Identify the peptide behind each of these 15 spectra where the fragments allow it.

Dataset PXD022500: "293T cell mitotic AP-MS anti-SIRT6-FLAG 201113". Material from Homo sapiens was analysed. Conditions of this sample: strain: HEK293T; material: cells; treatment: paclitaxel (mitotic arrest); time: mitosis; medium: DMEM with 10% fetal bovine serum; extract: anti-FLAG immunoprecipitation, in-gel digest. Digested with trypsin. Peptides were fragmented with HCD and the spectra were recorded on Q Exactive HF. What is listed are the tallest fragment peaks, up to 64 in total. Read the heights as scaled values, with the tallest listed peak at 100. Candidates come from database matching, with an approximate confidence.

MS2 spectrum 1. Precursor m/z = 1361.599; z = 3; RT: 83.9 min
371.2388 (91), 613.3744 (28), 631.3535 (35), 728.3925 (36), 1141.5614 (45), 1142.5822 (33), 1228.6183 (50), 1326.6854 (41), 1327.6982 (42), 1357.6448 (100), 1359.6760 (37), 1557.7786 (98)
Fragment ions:
371.24	y3
613.37	y5
728.39	y6
1228.62	y11
1357.64	y12
1557.78	y14
Rank 1: ENSEDPEESWEN(deam)LVSDEDFSALSLESANVEDLEPVR with an M+2 precursor
Match confidence: 0.25
Lower-ranked matches: EN(deam)SEDPEESWENLVSDEDFSALSLESANVEDLEPVR with an M+2 precursor [0.25]; ENSEDPEESWENLVSDEDFSALSLESANVEDLEPVR with an M+3 precursor [0.05]
The extra dalton could be deamidation or an isotope peak.

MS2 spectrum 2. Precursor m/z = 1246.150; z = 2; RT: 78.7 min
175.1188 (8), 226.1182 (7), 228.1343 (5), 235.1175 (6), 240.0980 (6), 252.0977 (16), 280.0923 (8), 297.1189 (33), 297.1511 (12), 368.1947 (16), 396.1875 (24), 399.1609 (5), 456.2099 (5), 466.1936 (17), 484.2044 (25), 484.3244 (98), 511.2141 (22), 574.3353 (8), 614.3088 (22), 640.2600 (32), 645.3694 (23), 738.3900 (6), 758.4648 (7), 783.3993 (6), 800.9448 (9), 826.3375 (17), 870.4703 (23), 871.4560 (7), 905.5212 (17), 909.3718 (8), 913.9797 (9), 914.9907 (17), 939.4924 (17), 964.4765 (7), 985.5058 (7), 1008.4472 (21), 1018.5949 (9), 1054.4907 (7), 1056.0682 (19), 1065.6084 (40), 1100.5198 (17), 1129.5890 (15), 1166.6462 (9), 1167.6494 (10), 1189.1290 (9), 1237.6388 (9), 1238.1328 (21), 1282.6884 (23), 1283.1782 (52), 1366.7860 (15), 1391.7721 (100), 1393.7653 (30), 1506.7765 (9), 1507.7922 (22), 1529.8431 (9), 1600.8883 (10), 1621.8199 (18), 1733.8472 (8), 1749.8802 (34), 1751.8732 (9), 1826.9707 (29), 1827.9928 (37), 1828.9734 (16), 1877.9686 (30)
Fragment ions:
175.12	y1
574.34	y5
645.37	y6
758.46	y7
905.52	y8
1018.59	y9
1391.77	y12
1506.78	y13
1621.82	y14
1749.88	y15
1877.97	y16
939.49	y16++
1189.13	y21++
614.31	b6
870.47	b8
985.51	b9
1100.52	b10
1733.85	b15
368.19	b4-H2O
484.20	b5-NH3
1237.64	precursor-NH3++
1238.13	precursor-NH3++ isotope
Rank 1: NGTLN(deam)IKQDDPFELFIAATNIR
Match confidence: 0.80
Lower-ranked matches: N(deam)GTLNIKQDDPFELFIAATNIR [0.10]
These differ only in where the modification sits.

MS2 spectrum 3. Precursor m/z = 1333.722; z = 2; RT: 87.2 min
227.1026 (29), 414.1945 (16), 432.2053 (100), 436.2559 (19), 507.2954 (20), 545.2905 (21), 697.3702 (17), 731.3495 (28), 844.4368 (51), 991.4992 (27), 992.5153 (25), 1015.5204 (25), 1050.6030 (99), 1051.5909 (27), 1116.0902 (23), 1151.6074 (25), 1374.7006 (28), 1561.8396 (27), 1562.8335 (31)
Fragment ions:
436.26	y4
507.30	y5
1050.60	y10
1561.84	y15
432.21	b3
545.29	b4
731.35	b6
844.44	b7
991.50	b8
414.19	b3-H2O
1562.83	y15 isotope
Rank 1: FFHLADLFLSSSHLPAYLVAAFAK with an M+1 precursor
Match confidence: 0.90
Molecular formula: C131H189N29O31
Intensity explained: 69%

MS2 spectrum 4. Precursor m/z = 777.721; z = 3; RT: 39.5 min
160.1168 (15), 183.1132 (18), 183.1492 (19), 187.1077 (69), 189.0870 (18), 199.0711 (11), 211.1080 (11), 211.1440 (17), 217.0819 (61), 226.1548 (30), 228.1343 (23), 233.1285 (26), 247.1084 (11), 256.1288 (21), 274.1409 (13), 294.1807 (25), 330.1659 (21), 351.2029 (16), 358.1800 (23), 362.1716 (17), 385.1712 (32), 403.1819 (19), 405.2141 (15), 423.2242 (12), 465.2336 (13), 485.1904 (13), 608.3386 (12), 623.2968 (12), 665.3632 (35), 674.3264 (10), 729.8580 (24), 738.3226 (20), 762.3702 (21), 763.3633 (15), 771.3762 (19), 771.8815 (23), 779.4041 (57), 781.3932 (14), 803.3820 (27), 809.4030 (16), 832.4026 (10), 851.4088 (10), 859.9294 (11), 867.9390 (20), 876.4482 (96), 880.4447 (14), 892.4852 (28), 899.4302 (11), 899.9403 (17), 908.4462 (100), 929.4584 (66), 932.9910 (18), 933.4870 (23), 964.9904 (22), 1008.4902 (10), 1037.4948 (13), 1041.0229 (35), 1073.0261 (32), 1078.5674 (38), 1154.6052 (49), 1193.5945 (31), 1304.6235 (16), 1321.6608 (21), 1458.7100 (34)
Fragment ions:
294.18	y2
423.22	y3
608.34	y4
665.36	y5
779.40	y6
892.49	y7
1078.57	y8
1193.59	y9
1321.66	y10
1458.71	y11
729.86	y11++
803.38	y12++
859.93	y13++
908.45	y14++
964.99	y15++
1073.03	y17++
187.11	b2
274.14	b3
403.18	b4
405.21	y3-H2O
762.37	y6-NH3
1304.62	y10-NH3
771.38	y12-CH4SO++
851.41	y13-NH3++
876.45	y14-CH4SO++
899.43	y14-H2O++
899.94	y14-NH3++
932.99	y15-CH4SO++
1041.02	y17-CH4SO++
256.13	b3-H2O
385.17	b4-H2O
183.15	internal LP-CO
189.09	internal SE-CO
199.07	internal SE-H2O
211.14	internal LP
217.08	internal SE
228.13	internal LN
330.17	internal SEL
358.18	internal PIM(ox)
623.30	internal PIM(ox)HQ
738.32	internal PIM(ox)HQD
771.88	y12-CH4SO++ isotope
933.49	y15-CH4SO++ isotope
Rank 1: SVSELPIM(ox)HQDWLNGK(cam)EFK
Match confidence: 0.75

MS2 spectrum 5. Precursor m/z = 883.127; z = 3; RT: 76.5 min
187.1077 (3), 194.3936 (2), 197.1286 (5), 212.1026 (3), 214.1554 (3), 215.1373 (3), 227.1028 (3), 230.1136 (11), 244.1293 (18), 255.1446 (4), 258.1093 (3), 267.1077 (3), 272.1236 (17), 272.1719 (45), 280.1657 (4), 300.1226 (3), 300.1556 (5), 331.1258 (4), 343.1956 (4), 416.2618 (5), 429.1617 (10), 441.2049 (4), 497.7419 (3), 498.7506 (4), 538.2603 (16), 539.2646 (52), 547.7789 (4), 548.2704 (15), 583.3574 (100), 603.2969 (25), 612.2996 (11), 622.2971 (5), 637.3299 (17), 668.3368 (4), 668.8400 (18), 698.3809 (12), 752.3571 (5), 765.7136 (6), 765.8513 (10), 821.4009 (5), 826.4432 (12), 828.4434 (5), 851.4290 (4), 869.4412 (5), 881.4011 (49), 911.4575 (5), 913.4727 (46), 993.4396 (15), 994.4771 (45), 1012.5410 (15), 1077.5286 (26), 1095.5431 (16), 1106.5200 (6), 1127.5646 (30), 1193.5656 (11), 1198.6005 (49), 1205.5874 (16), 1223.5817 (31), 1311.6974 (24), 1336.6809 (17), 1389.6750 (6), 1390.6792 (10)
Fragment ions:
272.17	y2
583.36	y5
698.38	y6
826.44	y7
913.47	y8
1012.54	y9
1127.56	y10
1198.60	y11
1311.70	y12
215.14	b2
538.26	b4
637.33	b5
752.36	b6
881.40	b7
441.20	b7++
994.48	b8
497.74	b8++
1095.54	b9
548.27	b9++
1223.58	b10
612.30	b10++
1336.68	b11
668.84	b11++
911.46	b16++
255.14	y2-NH3
197.13	b2-H2O
1077.53	b9-H2O
539.26	b9-H2O++
1205.59	b10-H2O
603.30	b10-H2O++
187.11	internal VS
212.10	internal TQ-H2O
230.11	internal TQ
300.16	internal IAD
331.13	internal SQD
343.20	internal LTQ
Rank 1: ITH(cam)EVDELTQIIADVSQDPTLPR
Match confidence: 0.55
Lower-ranked matches: ITHE(cam)VDELTQIIADVSQDPTLPR [0.15]
These differ only in where the modification sits.

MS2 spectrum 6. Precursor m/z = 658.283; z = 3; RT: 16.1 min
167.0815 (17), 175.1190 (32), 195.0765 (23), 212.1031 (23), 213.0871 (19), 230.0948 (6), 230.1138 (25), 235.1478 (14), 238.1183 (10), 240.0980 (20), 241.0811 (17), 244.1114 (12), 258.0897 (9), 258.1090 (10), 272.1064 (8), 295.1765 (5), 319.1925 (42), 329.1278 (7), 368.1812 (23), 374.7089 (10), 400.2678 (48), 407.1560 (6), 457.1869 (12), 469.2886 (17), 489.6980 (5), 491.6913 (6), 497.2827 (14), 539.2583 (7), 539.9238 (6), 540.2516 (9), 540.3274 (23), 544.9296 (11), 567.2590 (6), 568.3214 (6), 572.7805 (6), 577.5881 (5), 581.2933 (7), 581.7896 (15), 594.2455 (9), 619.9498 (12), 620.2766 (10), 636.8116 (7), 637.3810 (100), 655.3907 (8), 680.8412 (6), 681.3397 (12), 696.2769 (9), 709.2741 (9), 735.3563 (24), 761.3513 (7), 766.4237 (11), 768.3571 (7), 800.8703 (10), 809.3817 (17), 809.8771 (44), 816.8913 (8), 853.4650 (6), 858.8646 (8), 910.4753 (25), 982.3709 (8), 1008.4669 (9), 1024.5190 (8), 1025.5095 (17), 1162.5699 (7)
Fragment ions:
175.12	y1
400.27	y3
735.36	y6
368.18	y6++
258.11	b2
469.29	y4-H3PO4
235.15	y4-H3PO4++
540.33	y5-H3PO4
637.38	y6-H3PO4
319.19	y6-H3PO4++
766.42	y7-H3PO4
910.48	y9-H3PO4
1024.52	y10-H3PO4
581.29	y11-H3PO4++
680.84	y13-H3PO4++
809.38	y15-H3PO4++
240.10	b2-H2O
241.08	b2-NH3
696.28	b6-H2O
230.11	a2
230.09	internal PC(cam)-CO
258.09	internal PC(cam)
329.13	internal PC(cam)A
457.19	internal PC(cam)AQ
594.25	internal PC(cam)AQH
Rank 1: QEPC(cam)AQHNGSEPAS(ph)PKR
Match confidence: 0.99
Molecular formula: C76H122N27O31PS
Intensity explained: 55%

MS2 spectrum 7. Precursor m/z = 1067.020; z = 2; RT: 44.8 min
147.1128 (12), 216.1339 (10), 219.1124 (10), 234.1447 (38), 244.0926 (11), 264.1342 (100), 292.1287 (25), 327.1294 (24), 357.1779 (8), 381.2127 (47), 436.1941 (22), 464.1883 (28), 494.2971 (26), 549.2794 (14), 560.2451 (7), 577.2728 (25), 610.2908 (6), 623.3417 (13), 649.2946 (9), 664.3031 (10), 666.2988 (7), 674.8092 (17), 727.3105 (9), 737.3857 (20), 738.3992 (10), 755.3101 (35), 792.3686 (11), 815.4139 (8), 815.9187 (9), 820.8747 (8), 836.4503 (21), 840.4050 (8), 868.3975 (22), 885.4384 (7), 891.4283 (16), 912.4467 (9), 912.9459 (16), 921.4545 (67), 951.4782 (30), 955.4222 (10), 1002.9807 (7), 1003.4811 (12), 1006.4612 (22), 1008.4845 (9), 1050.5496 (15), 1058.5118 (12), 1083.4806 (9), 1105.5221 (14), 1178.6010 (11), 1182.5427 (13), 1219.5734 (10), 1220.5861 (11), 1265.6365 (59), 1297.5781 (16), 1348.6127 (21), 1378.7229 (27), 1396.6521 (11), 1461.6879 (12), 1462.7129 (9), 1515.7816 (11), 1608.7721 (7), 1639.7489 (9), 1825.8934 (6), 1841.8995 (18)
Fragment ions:
147.11	y1
234.14	y2
381.21	y3
494.30	y4
623.34	y5
737.39	y6
836.45	y7
951.48	y8
1050.55	y9
1178.60	y10
1265.64	y11
1378.72	y12
1515.78	y13
815.41	y14++
1841.90	y16
921.45	y16++
1002.98	y17++
292.13	b2
755.31	b6
868.40	b7
955.42	b8
1083.48	b9
1182.54	b10
1297.58	b11
649.29	b11++
1396.65	b12
1639.75	b14
216.13	y2-H2O
912.45	y16-H2O++
912.95	y16-NH3++
264.13	a2
727.31	a6
840.41	a7
1058.51	precursor-NH3++
244.09	internal NE
327.13	internal PDN
357.18	internal NEL
464.19	internal PDNH
577.27	internal PDNHL
664.30	internal PDNHLS
815.92	y14++ isotope
1003.48	y17++ isotope
Rank 1: (cam)-AYPDNHLSQVDVNELFSK
Match confidence: 0.75

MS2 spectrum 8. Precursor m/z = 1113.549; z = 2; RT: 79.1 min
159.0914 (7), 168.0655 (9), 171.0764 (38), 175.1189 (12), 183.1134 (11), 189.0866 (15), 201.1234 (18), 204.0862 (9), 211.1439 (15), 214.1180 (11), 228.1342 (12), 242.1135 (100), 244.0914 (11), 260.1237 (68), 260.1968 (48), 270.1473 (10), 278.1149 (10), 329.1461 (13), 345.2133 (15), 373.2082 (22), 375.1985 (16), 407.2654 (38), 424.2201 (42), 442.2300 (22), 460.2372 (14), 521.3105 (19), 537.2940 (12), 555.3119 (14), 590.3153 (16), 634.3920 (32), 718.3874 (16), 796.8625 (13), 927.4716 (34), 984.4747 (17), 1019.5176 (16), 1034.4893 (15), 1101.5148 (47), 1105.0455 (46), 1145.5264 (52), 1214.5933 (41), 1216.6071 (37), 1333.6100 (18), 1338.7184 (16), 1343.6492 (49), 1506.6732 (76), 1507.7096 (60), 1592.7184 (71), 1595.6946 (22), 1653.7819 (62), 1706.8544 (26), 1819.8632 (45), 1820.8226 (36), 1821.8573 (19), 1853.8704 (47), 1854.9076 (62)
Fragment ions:
260.20	y2
407.27	y3
521.31	y4
634.39	y5
1101.51	y9
1214.59	y10
1343.65	y11
1653.78	y13
1853.87	y15
1019.52	y17++
189.09	b2
260.12	b3
373.21	b4
460.24	b5
1592.72	b14
1819.86	b16
171.08	b2-H2O
242.11	b3-H2O
442.23	b5-H2O
555.31	b6-H2O
345.21	a4
1105.05	precursor-NH3++
183.11	internal IS-H2O
201.12	internal IS
228.13	internal LN
424.22	internal LFY
Rank 1: STAISLFYELSENDLNFIK, carrying a sodium ion in place of a proton (+21.982 Da) at an undetermined site
Match confidence: 0.90

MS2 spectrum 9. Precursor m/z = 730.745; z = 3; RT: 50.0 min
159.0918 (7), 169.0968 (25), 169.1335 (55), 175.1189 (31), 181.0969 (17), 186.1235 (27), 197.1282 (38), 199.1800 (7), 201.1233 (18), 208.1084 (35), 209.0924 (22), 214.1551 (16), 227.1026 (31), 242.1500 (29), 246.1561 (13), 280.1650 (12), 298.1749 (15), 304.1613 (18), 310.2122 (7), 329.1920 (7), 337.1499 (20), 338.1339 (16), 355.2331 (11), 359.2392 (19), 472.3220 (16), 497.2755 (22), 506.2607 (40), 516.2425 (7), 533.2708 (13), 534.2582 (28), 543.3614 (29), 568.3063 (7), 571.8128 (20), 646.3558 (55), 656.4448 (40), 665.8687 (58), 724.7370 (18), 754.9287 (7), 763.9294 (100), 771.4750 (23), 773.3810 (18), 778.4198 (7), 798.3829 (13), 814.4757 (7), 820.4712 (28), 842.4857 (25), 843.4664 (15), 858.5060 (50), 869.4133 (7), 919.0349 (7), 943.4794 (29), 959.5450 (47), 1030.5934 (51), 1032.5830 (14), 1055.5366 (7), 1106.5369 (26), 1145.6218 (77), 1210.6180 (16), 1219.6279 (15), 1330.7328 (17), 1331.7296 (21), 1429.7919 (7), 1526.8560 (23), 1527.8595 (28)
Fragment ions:
175.12	y1
246.16	y2
359.24	y3
472.32	y4
543.36	y5
656.44	y6
771.48	y7
858.51	y8
959.55	y9
1030.59	y10
1145.62	y11
1330.73	y12
665.87	y12++
1429.79	y13
1526.86	y14
763.93	y14++
820.47	y15++
754.93	y14-H2O++
208.11	b2-H2O
209.09	b2-NH3
337.15	b3-H2O
338.13	b3-NH3
533.27	b5-H2O
534.26	b5-NH3
646.36	b6-H2O
842.49	b8-H2O
843.47	b8-NH3
571.81	b10-H2O++
724.74	precursor-H2O+++
169.13	internal PV-CO
197.13	internal PV
227.10	internal PE
310.21	internal PVI
497.28	internal PVK(cam)D
568.31	internal PVK(cam)DA
1331.73	y12 isotope
1527.86	y14 isotope
Rank 1: QPEPVIPVK(cam)DATSDLAIIAR
Match confidence: 0.90
Molecular formula: C97H164N26O31
Intensity explained: 73%

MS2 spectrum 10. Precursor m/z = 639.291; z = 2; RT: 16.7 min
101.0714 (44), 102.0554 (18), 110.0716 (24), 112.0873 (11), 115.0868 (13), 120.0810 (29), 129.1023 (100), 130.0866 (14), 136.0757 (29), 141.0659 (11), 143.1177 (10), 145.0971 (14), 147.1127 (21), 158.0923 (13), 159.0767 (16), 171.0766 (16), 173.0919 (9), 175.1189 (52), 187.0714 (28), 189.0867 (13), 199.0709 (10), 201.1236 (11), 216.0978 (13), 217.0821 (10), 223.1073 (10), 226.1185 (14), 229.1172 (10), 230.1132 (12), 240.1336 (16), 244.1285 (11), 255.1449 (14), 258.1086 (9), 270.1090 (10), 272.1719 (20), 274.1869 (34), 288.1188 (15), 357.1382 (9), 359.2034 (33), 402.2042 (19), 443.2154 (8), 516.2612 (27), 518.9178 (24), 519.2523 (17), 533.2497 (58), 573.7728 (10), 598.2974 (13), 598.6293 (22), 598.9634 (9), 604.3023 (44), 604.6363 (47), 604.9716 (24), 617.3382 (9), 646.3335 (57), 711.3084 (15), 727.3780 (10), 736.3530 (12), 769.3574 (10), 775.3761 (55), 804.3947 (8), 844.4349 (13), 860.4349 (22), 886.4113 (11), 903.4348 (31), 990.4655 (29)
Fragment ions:
175.12	y1
272.17	y2
359.20	y3
533.25	y4
646.33	y5
775.38	y6
903.43	y7
990.47	y8
187.07	b2
288.12	b3
158.09	y1-NH3
255.14	y2-NH3
886.41	y7-NH3
443.22	y7-H2O++
270.11	b3-H2O
357.14	b4-H2O
159.08	a2
101.07	imm(Q)
102.06	imm(E)
112.09	imm(R-NH3)
Rank 1: ADTSQEIC(pam)SPR
Match confidence: 0.90
Molecular formula: C50H84N16O21S
Intensity explained: 39%

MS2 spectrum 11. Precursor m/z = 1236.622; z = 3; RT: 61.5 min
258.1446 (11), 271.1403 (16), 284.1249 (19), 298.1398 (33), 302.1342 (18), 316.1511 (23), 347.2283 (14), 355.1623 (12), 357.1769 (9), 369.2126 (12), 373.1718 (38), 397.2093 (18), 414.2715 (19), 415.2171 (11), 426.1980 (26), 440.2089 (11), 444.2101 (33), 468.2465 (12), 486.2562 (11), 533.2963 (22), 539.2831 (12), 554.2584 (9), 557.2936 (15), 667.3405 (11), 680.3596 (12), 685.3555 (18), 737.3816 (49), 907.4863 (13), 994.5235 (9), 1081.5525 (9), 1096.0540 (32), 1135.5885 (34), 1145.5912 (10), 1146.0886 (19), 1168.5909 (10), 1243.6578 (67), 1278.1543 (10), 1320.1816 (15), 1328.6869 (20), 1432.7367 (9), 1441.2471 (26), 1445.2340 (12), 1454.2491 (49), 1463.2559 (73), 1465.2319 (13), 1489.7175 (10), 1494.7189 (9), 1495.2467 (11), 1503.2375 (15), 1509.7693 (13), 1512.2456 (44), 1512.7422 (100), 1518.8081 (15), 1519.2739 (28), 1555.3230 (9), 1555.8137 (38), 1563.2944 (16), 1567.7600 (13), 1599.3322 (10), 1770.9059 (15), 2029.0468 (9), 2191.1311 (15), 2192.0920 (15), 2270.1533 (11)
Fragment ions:
347.23	y3
533.30	y5
680.36	y6
737.38	y7
907.49	y9
994.52	y10
1081.55	y11
1168.59	y12
1489.72	y15
1770.91	y18
2191.13	y21
1096.05	y21++
1145.59	y22++
1243.66	y24++
1512.25	y29++
316.15	b3
415.22	b4
486.26	b5
557.29	b6
685.36	b7
258.14	y5-H2O++
1278.15	y25-H3PO4++
1328.69	y26-H3PO4++
1463.26	y29-H3PO4++
1503.24	y29-H2O++
1567.76	y30-NH3++
298.14	b3-H2O
397.21	b4-H2O
468.25	b5-H2O
539.28	b6-H2O
667.34	b7-H2O
271.14	internal AAQ
284.12	internal DSV-H2O
302.13	internal DSV
369.21	internal PAIS
373.17	internal DSVA
1146.09	y22++ isotope
1512.74	y29++ isotope
Rank 1: IDSVAAQPTATS(ph)PVVYTRPAISSFSSSGIGFGESLK
Match confidence: 0.85
Molecular formula: C161H256N41O57P
Intensity explained: 65%

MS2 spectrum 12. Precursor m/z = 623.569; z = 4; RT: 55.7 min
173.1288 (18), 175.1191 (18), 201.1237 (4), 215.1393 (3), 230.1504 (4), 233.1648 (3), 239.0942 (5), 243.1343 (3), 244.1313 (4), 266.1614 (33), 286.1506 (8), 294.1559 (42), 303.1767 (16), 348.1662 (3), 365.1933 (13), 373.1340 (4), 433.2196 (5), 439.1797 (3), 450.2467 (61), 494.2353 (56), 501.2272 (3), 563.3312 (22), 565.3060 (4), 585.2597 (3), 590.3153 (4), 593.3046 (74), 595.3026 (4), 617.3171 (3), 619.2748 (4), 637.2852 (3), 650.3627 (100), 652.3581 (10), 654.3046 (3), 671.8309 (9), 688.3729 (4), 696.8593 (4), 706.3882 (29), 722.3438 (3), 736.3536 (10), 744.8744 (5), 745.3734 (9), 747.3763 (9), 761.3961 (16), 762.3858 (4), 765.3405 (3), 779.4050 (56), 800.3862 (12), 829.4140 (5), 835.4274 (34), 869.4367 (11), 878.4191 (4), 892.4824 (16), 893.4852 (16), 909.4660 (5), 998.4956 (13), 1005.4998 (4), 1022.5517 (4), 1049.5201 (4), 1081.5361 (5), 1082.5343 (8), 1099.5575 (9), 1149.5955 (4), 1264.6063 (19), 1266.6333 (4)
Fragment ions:
175.12	y1
303.18	y2
450.25	y3
563.33	y4
650.36	y5
779.41	y6
892.48	y7
1149.60	y9
1264.61	y10
696.86	y11++
747.38	y12++
294.16	b2
365.19	b3
494.24	b4
593.30	b5
706.39	b6
835.43	b7
998.50	b8
671.83	b11++
736.35	b12++
800.39	b13++
286.15	y2-NH3
433.22	y3-NH3
761.40	y6-H2O
762.39	y6-NH3
688.37	b6-H2O
1081.54	b9-H2O
266.16	a2
565.31	a5
173.13	internal SL-CO
201.12	internal SL
215.14	internal LE-CO
230.15	internal TK
243.13	internal LE
244.13	internal KD
373.13	internal DEQ
501.23	internal KDEQ
893.49	y7 isotope
Rank 1: H(cam)VAEVLEYTKDEQLESLFQR
Match confidence: 0.40
Lower-ranked matches: (cam)-HVAEVLEYTKDEQLESLFQR [0.30]
These differ only in where the modification sits.

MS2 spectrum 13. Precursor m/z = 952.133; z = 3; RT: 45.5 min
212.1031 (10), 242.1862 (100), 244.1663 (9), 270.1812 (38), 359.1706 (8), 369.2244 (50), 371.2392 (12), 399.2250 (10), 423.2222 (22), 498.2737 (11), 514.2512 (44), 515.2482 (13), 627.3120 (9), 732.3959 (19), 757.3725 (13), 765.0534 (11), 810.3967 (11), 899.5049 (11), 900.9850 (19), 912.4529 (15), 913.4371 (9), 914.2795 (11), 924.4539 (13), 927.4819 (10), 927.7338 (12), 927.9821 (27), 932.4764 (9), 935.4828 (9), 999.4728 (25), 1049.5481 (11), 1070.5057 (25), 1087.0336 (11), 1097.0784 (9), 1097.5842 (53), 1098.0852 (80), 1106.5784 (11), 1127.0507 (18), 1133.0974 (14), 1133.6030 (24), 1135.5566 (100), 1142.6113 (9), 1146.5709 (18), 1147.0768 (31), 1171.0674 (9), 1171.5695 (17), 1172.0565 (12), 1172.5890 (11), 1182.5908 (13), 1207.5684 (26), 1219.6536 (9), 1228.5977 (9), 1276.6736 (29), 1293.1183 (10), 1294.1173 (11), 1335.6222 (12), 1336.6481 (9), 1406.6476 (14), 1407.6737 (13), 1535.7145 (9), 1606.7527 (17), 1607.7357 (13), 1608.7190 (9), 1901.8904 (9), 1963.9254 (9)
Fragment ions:
369.22	y3
498.27	y4
627.31	y5
912.45	y8
999.47	y9
1070.51	y10
1207.57	y11
1335.62	y12
1406.65	y13
1535.71	y14
1606.75	y15
924.45	y17++
1087.03	y20++
1135.56	y21++
1171.07	y22++
1228.60	y23++
1293.12	y24++
270.18	b2
399.23	b3
514.25	b4
1127.05	y21-NH3++
242.19	a2
423.22	internal PPID
1171.57	y22++ isotope
Rank 1: (cam)-IVEDAPPIDLQAEAQHASGEVEEPPR
Match confidence: 0.70

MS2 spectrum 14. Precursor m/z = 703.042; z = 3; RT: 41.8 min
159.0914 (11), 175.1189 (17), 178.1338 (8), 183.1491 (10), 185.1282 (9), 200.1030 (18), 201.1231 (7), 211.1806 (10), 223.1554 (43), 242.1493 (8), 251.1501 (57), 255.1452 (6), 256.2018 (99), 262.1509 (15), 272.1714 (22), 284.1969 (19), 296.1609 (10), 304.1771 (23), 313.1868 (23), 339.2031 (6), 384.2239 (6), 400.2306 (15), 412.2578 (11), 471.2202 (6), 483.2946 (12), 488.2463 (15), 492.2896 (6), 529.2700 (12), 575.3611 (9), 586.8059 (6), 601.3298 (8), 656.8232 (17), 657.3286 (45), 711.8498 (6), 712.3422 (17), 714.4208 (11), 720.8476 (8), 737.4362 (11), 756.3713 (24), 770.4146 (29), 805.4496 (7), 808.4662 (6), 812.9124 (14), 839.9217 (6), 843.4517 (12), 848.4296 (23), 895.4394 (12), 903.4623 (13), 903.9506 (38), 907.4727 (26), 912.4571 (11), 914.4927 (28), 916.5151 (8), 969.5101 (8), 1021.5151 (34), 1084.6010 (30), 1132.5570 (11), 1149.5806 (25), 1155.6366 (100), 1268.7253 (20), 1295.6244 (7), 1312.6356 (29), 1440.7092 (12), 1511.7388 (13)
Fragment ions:
175.12	y1
272.17	y2
400.23	y3
529.27	y4
657.33	y5
770.41	y6
907.47	y7
1021.52	y8
1149.58	y9
1312.64	y10
656.82	y10++
1440.71	y11
720.85	y11++
1511.74	y12
756.37	y12++
812.91	y13++
848.43	y14++
912.46	y15++
284.20	b2
412.26	b3
483.29	b4
255.15	y2-NH3
1132.56	y9-NH3
1295.62	y10-NH3
711.85	y11-H2O++
712.34	y11-NH3++
839.92	y14-NH3++
903.46	y15-H2O++
903.95	y15-NH3++
256.20	a2
185.13	internal AL
200.10	internal QA
223.16	internal HL-CO
242.15	internal LQ
251.15	internal HL
313.19	internal LQA
384.22	internal QALA
Rank 1: (cam)-LLQALAQYQNHLQEQPR
Match confidence: 0.60

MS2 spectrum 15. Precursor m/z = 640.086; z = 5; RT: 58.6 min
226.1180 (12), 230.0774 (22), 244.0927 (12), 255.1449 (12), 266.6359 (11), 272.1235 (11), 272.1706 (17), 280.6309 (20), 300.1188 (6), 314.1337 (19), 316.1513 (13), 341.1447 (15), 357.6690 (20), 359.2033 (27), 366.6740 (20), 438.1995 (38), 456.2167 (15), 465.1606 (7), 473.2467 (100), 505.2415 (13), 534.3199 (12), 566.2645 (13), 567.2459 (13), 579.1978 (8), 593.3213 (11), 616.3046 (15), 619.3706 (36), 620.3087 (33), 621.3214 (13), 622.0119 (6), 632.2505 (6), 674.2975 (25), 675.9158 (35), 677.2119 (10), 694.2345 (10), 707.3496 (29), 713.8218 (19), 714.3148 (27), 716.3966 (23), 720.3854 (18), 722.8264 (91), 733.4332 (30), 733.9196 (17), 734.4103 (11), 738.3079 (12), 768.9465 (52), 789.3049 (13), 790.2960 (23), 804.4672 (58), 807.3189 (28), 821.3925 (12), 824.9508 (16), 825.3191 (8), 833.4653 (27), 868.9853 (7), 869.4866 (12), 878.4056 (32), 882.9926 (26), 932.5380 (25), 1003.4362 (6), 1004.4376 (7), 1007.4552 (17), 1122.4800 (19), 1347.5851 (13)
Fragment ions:
272.17	y2
359.20	y3
473.25	y4
620.31	y5
707.35	y6
821.39	y7
878.41	y8
1007.46	y9
1122.48	y10
1347.59	y12
674.30	y12++
722.83	y13++
230.08	b2
579.20	b5
694.23	b6
807.32	b7
255.14	y2-NH3
456.22	y4-NH3
713.82	y13-H2O++
714.31	y13-NH3++
677.21	b6-NH3
789.30	b7-H2O
790.30	b7-NH3
1003.44	b9-H2O
1004.44	b9-NH3
226.12	internal PQ
244.09	internal NE
316.15	internal VSE
341.14	internal NEP
438.20	internal NEPP
465.16	internal SDFD
Rank 1: DNSDFDLLTVSETANEPPQDEGNSFNSPR with an M+1 precursor
Match confidence: 0.90
Lower-ranked matches: DNSDFDLLTVSETAN(deam)EPPQDEGNSFNSPR [0.10]
The extra dalton could be deamidation or an isotope peak.
Molecular formula: C133H199N37O55
Intensity explained: 53%